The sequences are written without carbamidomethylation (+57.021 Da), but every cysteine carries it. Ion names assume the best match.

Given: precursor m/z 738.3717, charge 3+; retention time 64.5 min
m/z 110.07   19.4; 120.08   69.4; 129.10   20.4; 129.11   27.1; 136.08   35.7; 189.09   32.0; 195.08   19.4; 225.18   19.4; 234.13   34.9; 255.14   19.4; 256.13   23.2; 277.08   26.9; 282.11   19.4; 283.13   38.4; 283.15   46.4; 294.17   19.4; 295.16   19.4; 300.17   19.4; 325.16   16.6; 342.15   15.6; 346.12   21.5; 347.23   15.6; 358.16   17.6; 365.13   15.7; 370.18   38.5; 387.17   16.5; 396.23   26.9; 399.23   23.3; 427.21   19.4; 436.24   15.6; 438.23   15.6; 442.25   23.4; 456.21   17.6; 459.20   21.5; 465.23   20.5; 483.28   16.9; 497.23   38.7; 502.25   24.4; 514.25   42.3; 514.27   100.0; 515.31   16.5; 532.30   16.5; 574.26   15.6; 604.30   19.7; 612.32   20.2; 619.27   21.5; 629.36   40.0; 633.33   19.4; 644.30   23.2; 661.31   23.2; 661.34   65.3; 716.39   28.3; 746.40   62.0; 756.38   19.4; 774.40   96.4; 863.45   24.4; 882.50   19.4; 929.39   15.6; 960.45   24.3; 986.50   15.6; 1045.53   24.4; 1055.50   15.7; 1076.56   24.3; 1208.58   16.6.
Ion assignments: 347.23 -> y3; 532.30 -> y5; 629.36 -> y6; 716.39 -> y7; 863.45 -> y8; 1076.56 -> y10; 399.23 -> b3; 514.27 -> b4; 661.34 -> b5; 774.40 -> b6; 129.10 -> y1-H2O; 612.32 -> y6-NH3; 960.45 -> y9-NH3; 497.23 -> b4-NH3; 644.30 -> b5-NH3; 129.11 -> a1; 633.33 -> a5; 358.16 -> internal LED; 120.08 -> imm. F
Possible identities: {"RLEDFLM[Oxidation]ESVNFSPANLSK": "very strong"}
Formula: C97H153N25O32S
Bonds covered: 10 of 18
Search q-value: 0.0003
Source protein: HAUS augmin-like complex subunit 1 (Haus1, Q8BHX1)
Protein positions: 71-89
Order not fixed by the main ion series: R1-E3, M7-S9, V10-N11, A15-N16, L17-K19

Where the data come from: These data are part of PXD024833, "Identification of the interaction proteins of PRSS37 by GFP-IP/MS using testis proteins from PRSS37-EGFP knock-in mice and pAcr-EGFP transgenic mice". Source organism: Mus musculus. Experimental condition: material: testis; genotype: pAcr-EGFP transgenic; extract: anti-GFP immunoprecipitation. Cleavage enzyme: trypsin. Source instrument: TripleTOF 5600.